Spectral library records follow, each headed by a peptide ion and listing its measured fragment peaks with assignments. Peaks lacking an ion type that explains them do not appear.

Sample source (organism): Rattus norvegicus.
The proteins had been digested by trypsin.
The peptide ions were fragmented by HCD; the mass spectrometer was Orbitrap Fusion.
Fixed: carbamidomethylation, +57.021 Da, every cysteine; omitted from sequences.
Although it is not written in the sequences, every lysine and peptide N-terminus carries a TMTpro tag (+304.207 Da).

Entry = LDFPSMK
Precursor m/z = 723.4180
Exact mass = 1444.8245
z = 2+
305.214/0.31 "whole tag"
390.304/0.22 "a1"
418.298/0.34 "b1"
451.320/0.38 "y1"
533.325/1.00 "b2"
582.360/0.17 "y2"
652.399/0.17 "a3"
669.392/0.09 "y3"
680.394/0.34 "b3"
766.445/0.61 "y4"
777.446/0.03 "b4"
864.478/0.09 "b5"
913.513/0.26 "y5"
967.524/0.03 "a6"
995.518/0.04 "b6"
1028.540/0.10 "y6"
ID confidence: secure

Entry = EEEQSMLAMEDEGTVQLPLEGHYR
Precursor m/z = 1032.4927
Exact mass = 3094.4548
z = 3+
175.119/0.08 "y1"
228.134/0.06 "internal-VQ"
245.077/0.08 "internal-ED"
261.090/0.08 "internal-ME"
305.214/0.06 "whole tag"
338.182/0.08 "y2"
376.117/0.06 "internal-MED"
434.257/0.11 "b1"
436.224/0.10 "y7²⁺"
445.214/0.44 "internal-LAME"
532.262/0.34 "y4"
563.299/0.16 "b2"
661.305/0.10 "y5"
692.342/0.23 "b3"
774.389/0.07 "y6"
820.400/0.24 "b4"
854.415/0.10 "y7-NH3"
871.441/1.00 "y7"
889.421/0.37 "b5-H2O"
907.432/0.44 "b5"
984.524/0.26 "y8"
1010.477/0.08 "a6"
1020.463/0.12 "b6-H2O"
1038.472/0.49 "b6"
1095.559/0.07 "y9-NH3"
1112.583/0.27 "y9"
1151.556/0.25 "b7"
1211.651/0.13 "y10"
1222.593/0.28 "b8"
1312.698/0.05 "y11"
1353.632/0.06 "b9"
1369.721/0.12 "y12"
ID confidence: secure

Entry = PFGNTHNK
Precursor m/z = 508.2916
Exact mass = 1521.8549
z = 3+
239.114/0.14 "internal-TH"
252.109/0.10 "internal-HN"
305.214/0.81 "whole tag"
351.714/0.24 "y3²⁺"
451.319/0.78 "y1"
521.340/0.16 "a2"
548.336/0.13 "y2-NH3"
549.335/0.38 "b2"
565.362/1.00 "y2"
606.356/0.36 "b3"
692.404/0.13 "a4"
702.421/0.23 "y3"
720.399/0.68 "b4"
793.452/0.14 "a5"
803.436/0.22 "b5-H2O"
821.446/0.32 "b5"
ID confidence: secure